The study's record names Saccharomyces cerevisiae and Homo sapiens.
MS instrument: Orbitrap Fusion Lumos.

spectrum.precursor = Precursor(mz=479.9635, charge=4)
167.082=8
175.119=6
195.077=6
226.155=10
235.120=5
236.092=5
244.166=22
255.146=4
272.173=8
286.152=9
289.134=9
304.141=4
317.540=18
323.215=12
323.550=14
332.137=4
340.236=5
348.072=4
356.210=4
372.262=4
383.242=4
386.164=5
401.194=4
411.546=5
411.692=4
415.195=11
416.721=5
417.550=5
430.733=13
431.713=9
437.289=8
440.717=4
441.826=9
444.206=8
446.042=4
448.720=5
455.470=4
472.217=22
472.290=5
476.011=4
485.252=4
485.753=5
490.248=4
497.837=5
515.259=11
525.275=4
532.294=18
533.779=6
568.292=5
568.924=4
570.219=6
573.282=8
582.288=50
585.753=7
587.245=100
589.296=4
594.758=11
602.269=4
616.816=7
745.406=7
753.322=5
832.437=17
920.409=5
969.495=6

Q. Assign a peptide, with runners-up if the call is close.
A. REEGDPS(ph)PHSGGVC(cam)KPK
Est. probability: 99%

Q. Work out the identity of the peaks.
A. y2 (244.166), y3 (372.262), y4 (532.294), y7 (745.406), y8 (832.437), y8++ (416.721), y9 (969.495), y9++ (485.252), y10++ (533.779), y12+++ (444.206), b2 (286.152), b3 (415.195), b4 (472.217), b5 (587.245), y2-H2O (226.155), y11-H3PO4++ (568.292), y12-H3PO4++ (616.816), b5-NH3 (570.219), b7-H3PO4 (753.322), b12-H3PO4++ (594.758), precursor-H3PO4++++ (455.470), int. PH (235.120), int. C(cam)K (289.134), y9++ iso1 (485.753)

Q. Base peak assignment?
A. The ion at m/z 587.245 is b5, corresponding to the first 5 residues (REEGD), charge 1+.

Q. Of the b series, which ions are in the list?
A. b2, b3, b4 and b5.

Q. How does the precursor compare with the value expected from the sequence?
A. Theory gives m/z 479.9635; the error is then +0.1 ppm.